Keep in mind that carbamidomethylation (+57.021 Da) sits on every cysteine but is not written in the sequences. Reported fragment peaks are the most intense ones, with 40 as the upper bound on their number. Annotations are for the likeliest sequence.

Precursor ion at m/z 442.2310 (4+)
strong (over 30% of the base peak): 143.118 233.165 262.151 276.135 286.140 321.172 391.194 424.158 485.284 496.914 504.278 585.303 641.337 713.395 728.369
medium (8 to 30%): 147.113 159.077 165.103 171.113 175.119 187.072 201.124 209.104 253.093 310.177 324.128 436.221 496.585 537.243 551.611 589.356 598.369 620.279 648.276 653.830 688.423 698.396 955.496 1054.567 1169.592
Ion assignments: 175.119 -> y1, 262.151 -> y2, 391.194 -> y3, 504.278 -> y4, 641.337 -> y5, 321.172 -> y5++, 728.369 -> y6, 955.496 -> y8, 1054.567 -> y9, 1169.592 -> y10, 585.303 -> y10++, 653.830 -> y11++, 436.221 -> y11+++, 551.611 -> y14+++, 233.165 -> a2, 201.124 -> int LS, 209.104 -> int AH, 253.093 -> int HD, 276.135 -> int FQ, 324.128 -> int AHD
Match: LFQAHDVNLSHIESR, 0.99
Modifications: none; Mass error: +2.4 ppm; Bond coverage: 11 of 14; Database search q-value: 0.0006; Precursor neutral mass: 1764.895 Da; Residues the ladder does not order: F2-A4, N8-L9

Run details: Enzymatic digestion was performed using trypsin. The peptide ions were fragmented by HCD.